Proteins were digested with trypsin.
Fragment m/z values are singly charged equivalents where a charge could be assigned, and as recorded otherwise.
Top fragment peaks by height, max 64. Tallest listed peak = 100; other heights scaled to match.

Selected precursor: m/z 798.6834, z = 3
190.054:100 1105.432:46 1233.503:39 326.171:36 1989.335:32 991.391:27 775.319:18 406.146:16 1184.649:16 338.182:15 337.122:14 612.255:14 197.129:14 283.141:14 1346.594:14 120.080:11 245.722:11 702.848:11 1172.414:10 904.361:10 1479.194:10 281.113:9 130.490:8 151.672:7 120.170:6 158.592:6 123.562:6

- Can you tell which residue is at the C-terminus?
  It is arginine (R).

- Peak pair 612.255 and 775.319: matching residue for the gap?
  Peak-to-peak difference 163.064; matches tyrosine (Y), residue mass 163.063.

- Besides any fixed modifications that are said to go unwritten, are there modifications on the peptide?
  Yes (acetylation on the N-terminus, oxidation on M1 and carbamidomethylation on C16).

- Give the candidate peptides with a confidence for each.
  - (ac)-M(ox)FSIDAPVEIQNSEYC(cam)NYR (confident)

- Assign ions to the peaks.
  y2 338.182, y4 612.255, y5 775.319, y6 904.361, y7 991.391, y8 1105.432, y9 1233.503, b1 190.054, b2 337.122, b3-H2O 406.146, internal-PV 197.129, internal-PVE 326.171, Imm-F 120.080

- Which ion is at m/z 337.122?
  The ion at m/z 337.122 is b2, corresponding to the first 2 residues (MF), charge 1+.

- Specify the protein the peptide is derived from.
  Adenylosuccinate lyase (LOC118264822, A0A9R0EGT9, Spodoptera frugiperda), residues 1 to 19; the same sequence is also encoded elsewhere (other genes: 2).

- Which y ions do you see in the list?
  y2, y4, y5, y6, y7, y8 and y9.

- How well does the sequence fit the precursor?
  Referenced to the computed m/z of 798.6841, the error is -0.8 ppm.